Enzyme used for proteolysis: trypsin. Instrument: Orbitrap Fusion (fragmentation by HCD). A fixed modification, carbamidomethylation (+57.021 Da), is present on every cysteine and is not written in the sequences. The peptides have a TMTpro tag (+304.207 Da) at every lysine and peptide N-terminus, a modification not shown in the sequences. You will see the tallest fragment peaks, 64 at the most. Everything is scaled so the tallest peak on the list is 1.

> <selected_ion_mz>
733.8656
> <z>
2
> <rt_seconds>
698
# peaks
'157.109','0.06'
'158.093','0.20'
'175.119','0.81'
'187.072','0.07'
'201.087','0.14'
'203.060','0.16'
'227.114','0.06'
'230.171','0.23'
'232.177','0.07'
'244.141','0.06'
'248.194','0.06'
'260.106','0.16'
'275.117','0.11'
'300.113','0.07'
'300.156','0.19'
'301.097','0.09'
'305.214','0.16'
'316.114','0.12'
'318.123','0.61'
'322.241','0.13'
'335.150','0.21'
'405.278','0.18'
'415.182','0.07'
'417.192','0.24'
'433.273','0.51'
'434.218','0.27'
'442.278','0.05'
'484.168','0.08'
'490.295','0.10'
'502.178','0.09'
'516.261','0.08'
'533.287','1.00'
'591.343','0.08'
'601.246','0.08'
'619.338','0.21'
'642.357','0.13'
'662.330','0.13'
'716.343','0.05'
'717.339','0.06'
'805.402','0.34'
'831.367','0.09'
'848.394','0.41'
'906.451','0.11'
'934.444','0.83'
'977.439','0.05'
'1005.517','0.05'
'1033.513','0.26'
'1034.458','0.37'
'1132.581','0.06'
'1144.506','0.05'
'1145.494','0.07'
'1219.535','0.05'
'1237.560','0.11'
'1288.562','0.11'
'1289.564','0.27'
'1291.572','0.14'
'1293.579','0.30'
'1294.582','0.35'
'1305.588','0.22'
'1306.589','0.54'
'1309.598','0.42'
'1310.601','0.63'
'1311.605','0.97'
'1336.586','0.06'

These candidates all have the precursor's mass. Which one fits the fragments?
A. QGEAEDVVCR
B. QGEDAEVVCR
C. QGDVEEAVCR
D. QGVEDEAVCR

Option B.

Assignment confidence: 0.99
Peak labels: 157.11: y1-H2O, 158.09: y1-NH3, 175.12: y1, 187.07: int GE, 201.09: int AE, 260.11: int VC, 300.16: int AEV, 305.21: tag ion, 316.11: int EDA, 318.12: y2-NH3, 335.15: y2, 405.28: a1, 415.18: int DAEV, 417.19: y3-NH3, 433.27: b1, 434.22: y3, 490.30: b2, 516.26: y4-NH3, 533.29: y4, 591.34: a3, 619.34: b3, 662.33: y5, 717.34: b4-NH3, 805.40: b5, 831.37: y7-NH3, 848.39: y7, 906.45: a6, 934.44: b6, 977.44: y8, 1005.52: a7, 1033.51: b7, 1034.46: y9, 1132.58: b8